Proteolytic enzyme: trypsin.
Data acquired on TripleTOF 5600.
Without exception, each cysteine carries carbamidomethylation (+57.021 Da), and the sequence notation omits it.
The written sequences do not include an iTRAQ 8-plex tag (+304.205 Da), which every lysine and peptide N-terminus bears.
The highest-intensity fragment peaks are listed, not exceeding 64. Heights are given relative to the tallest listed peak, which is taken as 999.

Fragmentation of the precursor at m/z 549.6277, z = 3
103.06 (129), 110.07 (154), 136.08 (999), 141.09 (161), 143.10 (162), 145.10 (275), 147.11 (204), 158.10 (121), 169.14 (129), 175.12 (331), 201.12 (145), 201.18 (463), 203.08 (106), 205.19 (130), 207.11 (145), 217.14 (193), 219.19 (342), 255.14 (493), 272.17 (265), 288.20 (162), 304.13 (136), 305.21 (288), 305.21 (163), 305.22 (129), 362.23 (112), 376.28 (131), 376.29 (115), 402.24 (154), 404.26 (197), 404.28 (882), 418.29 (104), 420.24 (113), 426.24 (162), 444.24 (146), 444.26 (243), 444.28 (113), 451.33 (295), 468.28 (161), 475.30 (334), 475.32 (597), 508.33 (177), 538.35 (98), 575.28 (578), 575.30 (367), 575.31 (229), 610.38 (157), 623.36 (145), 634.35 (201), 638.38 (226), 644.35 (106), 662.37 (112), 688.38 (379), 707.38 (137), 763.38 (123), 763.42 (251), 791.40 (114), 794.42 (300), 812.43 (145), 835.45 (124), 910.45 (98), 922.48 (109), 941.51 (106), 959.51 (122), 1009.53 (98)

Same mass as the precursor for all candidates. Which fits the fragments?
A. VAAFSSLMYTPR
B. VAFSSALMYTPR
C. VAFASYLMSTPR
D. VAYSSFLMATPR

D = VAYSSFLMATPR.

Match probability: 99%
Peaks accounted for:
- imm Y, 136.08
- y(1)-NH3, 158.10
- y(1), 175.12
- y(2)-NH3, 255.14
- y(2), 272.17
- intact tag, 305.21
- a(1), 376.29
- b(1), 404.28
- y(4)-H2O, 426.24
- y(4), 444.26
- b(2), 475.32
- y(5), 575.30
- a(3), 610.38
- b(3), 638.38
- y(6), 688.38
- b(5), 812.43
- y(7), 835.45
- y(8), 922.48
- b(6)-H2O, 941.51
- b(6), 959.51
- y(9), 1009.53